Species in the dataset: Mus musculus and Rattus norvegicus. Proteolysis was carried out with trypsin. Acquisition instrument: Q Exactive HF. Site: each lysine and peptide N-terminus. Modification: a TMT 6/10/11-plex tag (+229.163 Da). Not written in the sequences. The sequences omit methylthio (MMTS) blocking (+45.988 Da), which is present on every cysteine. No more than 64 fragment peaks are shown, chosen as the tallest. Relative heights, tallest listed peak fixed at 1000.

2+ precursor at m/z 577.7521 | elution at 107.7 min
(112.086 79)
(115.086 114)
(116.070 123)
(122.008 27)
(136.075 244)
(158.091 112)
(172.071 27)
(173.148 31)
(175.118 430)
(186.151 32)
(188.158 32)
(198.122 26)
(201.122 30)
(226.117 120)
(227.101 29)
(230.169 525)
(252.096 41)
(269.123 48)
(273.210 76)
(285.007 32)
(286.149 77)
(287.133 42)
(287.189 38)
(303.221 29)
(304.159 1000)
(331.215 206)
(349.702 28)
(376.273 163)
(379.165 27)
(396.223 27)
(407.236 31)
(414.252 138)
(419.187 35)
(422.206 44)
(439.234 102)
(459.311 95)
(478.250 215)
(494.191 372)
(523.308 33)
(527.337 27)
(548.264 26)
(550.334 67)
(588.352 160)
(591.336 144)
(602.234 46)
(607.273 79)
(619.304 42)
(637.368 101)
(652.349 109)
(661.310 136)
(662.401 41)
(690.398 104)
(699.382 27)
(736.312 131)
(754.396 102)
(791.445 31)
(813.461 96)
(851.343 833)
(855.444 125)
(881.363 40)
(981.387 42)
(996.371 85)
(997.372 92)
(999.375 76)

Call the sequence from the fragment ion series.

The neutral mass of the precursor (m/z 577.7521, 2+) is 1153.490 Da.

y series, C-terminal residue first, counted from water plus a proton (19.018):
y1 175.118: +156.100 = R
y2 304.159: +129.041 = E
y3 419.187: +115.028 = D
y5 661.310: +242.123 = possibly E + L/I
How far from the last y ion to MH+? 493.19 = possibly C(+45.99) + D, after taking off the terminal +229.16

Stepping through the b ions from the N-terminus, beginning from a proton (1.007):
b1 379.165: +378.158 = C(+45.99) with the terminal +229.16
b2 494.191: +115.026 = D
b3 607.273: +113.082 = L/I
b4 736.312: +129.039 = E
b5 851.343: +115.031 = D
The whole peptide (MH+ - H2O) lies 285.14 above the last b ion, matching possibly E + R, or V + W

The peptide CDLEDER is the match, with a theoretical mass of 1153.495 Da. Note that the steps do not separate L from I.

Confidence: 99%
Fragment annotation:
ion	m/z
y2+	304.159
b5+	851.343
whole tag	230.169
y1+	175.118
b2+	494.191
y5+	661.310
b4+	736.312
y1-NH3+	158.091
imm R-NH3	112.086
b3+	607.273
y2-H2O+	286.149
y2-NH3+	287.133
y3+	419.187
b1+	379.165
Likely also present: TM[Oxidation]LYTPQEM[Oxidation]K (3+, m/z 577.97): y1+ 376.273, b2+ 478.250, y2+ 523.308, b3+ 591.336, y3+ 652.349, b4+ 754.396, b5+ 855.444